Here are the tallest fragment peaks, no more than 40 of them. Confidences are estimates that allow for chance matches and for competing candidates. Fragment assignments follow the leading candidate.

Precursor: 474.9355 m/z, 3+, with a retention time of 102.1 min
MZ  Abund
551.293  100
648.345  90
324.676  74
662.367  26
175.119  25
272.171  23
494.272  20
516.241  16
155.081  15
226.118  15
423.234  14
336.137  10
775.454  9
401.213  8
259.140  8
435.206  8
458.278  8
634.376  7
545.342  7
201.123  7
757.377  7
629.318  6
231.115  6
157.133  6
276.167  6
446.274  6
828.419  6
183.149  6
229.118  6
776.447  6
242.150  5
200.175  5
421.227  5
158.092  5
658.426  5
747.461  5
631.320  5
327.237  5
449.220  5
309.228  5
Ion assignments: y1 at 175.119 | y2 at 276.167 | y3 at 423.234 | y4 at 494.272 | y5 at 551.293 | y6 at 648.345 | y6++ at 324.676 | b3 at 327.237 | b4 at 458.278 | b6 at 662.367 | b7 at 775.454 | y1-NH3 at 158.092 | y2-NH3 at 259.140 | y6-NH3 at 631.320 | y8-NH3++ at 401.213 | b3-H2O at 309.228 | a2 at 200.175 | a6 at 634.376 | a7 at 747.461 | internal PG at 155.081 | internal PGA at 226.118 | internal VM at 231.115 | internal MFG at 336.137 | internal VMFG at 435.206 | internal MFGL at 449.220
Call: KVVMFGLPGAFTR, firm
PTMs: none | Calculated mass: 1421.7853 Da | Error: -0.5 ppm | Cleavages seen: 9 of 12 | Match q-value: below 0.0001 | Protein: Glutathione-dependent peroxiredoxin (SPO3736, Q5LM28) | Residues: 34-46 | Precursor neutral mass: 1421.785 Da

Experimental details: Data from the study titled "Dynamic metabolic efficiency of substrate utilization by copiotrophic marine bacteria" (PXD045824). Species listed for the study: Alteromonas macleodii and Ruegeria pomeroyi DSS-3. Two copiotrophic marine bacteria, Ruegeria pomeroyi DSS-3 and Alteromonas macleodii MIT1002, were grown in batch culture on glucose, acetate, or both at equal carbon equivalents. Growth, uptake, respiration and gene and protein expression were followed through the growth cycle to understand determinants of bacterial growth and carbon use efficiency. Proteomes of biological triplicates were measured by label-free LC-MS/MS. Conditions of this sample: strain: DSS-3; material: cells; medium: glucose + acetate. The peptides come from proteins digested with trypsin. Instrument = Orbitrap Fusion.